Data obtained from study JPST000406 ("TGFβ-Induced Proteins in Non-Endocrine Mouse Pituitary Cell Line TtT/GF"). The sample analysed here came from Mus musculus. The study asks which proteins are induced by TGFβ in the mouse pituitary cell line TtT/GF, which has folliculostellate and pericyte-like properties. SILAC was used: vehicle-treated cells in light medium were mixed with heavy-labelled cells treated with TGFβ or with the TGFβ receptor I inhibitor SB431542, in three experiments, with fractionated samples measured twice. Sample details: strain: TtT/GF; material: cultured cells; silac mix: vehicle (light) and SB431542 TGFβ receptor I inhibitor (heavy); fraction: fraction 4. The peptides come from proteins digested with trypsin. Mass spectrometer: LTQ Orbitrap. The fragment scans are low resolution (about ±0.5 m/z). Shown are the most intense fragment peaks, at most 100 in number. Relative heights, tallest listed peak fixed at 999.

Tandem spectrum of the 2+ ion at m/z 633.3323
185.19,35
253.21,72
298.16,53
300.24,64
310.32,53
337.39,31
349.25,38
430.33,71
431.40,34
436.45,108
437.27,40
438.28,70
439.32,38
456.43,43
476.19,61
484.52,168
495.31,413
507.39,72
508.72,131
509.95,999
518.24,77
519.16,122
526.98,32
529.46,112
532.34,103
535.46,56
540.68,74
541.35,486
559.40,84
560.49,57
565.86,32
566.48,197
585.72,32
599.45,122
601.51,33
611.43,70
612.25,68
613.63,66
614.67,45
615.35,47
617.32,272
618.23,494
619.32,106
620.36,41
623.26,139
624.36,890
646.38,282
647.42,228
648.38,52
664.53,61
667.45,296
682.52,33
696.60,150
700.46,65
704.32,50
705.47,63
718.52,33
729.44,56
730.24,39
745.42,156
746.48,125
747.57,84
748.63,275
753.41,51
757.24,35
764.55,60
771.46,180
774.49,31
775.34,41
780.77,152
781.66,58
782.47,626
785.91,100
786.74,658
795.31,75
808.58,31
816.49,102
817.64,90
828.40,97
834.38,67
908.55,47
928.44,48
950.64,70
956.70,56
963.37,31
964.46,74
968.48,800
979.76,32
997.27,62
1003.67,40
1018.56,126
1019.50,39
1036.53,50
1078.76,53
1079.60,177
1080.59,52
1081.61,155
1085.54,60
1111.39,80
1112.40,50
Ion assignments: y2 310.32 | y3 438.28 | y4 495.31 | y5 566.48 | y6 667.45 | y7 782.47 | y8 968.48 | y9 1081.61 | y9 2+ 541.35 | b2 185.19 | b5 599.45 | b6 700.46 | b7 771.46 | b8 828.40 | b9 956.70 | b10 1085.54 | y9-H2O 2+ 532.34 | b6-H2O 682.52 | b7-H2O 753.41 | a4 456.43 | precursor-H2O 2+ 624.36
Peptide call: LAIWDTAGQER[Label:13C(6)] (secure, 99%)
Mods: a heavy SILAC label on R11
Formula: C49[13C]6H86N16O18
Cleavages seen: 9 of 10
Neutral mass: 1264.650 Da
Order not shown by the fragments: L1-A2